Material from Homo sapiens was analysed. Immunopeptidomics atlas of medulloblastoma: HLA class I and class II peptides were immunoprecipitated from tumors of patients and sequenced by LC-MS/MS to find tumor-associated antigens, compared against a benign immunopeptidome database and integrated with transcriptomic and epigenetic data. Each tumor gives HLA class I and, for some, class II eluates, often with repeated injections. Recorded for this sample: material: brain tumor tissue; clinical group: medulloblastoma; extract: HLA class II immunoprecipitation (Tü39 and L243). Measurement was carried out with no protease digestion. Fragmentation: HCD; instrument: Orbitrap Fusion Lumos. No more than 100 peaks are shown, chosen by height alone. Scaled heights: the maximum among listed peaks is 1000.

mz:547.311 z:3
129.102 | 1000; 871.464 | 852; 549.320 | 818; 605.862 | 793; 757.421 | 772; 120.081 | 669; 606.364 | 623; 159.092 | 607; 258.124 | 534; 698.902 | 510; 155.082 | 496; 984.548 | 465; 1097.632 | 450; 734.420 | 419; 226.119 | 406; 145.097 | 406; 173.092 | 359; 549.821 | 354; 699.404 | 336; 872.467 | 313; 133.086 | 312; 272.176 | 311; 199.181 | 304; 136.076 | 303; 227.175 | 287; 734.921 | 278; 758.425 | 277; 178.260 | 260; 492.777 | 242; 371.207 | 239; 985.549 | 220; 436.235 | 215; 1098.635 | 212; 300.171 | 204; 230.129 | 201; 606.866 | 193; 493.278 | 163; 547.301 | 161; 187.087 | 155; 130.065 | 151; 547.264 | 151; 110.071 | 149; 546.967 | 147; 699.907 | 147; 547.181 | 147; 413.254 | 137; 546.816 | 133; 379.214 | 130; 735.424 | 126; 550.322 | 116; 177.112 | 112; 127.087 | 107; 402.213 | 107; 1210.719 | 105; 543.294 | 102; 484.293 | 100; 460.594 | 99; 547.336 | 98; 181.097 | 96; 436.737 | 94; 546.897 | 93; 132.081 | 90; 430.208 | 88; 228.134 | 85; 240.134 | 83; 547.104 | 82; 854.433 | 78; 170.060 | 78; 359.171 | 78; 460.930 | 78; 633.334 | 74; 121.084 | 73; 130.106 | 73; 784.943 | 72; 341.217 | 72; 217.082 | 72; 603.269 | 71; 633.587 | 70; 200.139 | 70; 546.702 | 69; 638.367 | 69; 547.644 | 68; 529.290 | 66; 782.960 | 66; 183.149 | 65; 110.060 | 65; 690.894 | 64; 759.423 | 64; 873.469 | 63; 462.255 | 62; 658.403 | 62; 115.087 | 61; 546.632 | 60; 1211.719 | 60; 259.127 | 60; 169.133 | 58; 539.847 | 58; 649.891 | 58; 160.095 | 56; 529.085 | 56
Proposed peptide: ATAWILINPLRKED
Confidence: confident, 99%
Molecular formula: C75H122N20O21
Calculated mass: 1638.9093 Da
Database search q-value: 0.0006
Protein's organism: Homo sapiens
Fragment assignments: a2 (145.097) | b2-H2O (155.082) | imm(W) (159.092) | imm(W)+i (160.095) | b2 (173.092) | int. IL-CO (199.181) | int. IN-CO (200.139) | b3-H2O (226.119) | int. IL (227.175) | int. IN (228.134) | int. AW-CO (230.129) | int. AW (258.124) | int. AW+i (259.127) | int. WI-CO (272.176) | int. WI (300.171) | int. LIN (341.217) | int. TAW (359.171) | int. AWI (371.207) | y6^2 (379.214) | a4 (402.213) | int. WIL (413.254) | b4 (430.208) | y7^2 (436.235) | y7^2+i (436.737) | int. AWIL (484.293) | y8^2 (492.777) | y8^2+i (493.278) | b5 (543.294) | y9^2 (549.320) | y9^2+i (549.821) | y9^2+2i (550.322) | y10^2 (605.862) | y10^2+i (606.364) | y10^2+2i (606.866) | b6-H2O (638.367) | y11^2 (698.902) | y11^2+i (699.404) | y11^2+2i (699.907) | y12^2 (734.420) | y12^2+i (734.921) | y12^2+2i (735.424) | y6 (757.421) | y6+i (758.425) | y6+2i (759.423) | y13^2 (784.943) | y7-NH3 (854.433) | y7 (871.464) | y7+i (872.467) | y7+2i (873.469) | y8 (984.548) | y8+i (985.549) | y9 (1097.632) | y9+i (1098.635) | y10 (1210.719) | y10+i (1211.719)